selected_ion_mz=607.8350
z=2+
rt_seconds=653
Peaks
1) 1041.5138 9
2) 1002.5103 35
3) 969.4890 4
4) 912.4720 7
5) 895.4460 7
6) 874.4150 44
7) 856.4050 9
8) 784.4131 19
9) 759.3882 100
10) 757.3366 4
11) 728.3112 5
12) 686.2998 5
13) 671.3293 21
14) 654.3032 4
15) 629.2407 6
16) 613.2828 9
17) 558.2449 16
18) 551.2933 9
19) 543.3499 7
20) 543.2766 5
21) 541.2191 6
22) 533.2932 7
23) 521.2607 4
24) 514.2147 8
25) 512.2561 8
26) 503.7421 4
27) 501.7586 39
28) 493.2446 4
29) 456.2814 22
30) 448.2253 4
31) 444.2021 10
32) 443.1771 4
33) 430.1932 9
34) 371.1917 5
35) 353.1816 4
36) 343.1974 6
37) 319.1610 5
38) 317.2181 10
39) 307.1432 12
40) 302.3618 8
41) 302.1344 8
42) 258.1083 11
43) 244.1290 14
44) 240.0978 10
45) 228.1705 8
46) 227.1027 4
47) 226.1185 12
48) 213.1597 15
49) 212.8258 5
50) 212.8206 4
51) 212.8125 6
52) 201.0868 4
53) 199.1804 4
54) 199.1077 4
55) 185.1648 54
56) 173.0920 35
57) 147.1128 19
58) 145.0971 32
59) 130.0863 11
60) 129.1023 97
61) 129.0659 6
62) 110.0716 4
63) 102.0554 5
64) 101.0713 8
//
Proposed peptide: LVKDPQ(deam)TDAVK
Confidence: firm
Modified residues: deamidation on Q6 | Theoretical neutral mass: 1213.6554 Da | Explained intensity: 61% | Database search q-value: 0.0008 | Stretches of unproven order: P5-Q6, T7-D8
Identified fragments:
147.11	y1
317.22	y3
533.29	y5
759.39	y7
874.42	y8
1002.51	y9
501.76	y9^2+
551.29	y10^2+
213.16	b2
456.28	b4
969.49	b9
129.10	y1-H2O
130.09	y1-NH3
228.17	y2-H2O
371.19	y7-H2O^2+
856.41	y8-H2O
493.24	y9-NH3^2+
185.16	a2
199.11	internal PQ(deam)-CO
227.10	internal PQ(deam)
244.13	internal KD
343.20	internal VKD
443.18	internal DPQ(deam)T
514.21	internal PQ(deam)TDA
613.28	internal PQ(deam)TDAV

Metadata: The material is from Legionella pneumophila. Digest: trypsin. The mass spectrometer used was Q Exactive, with HCD as the fragmentation method.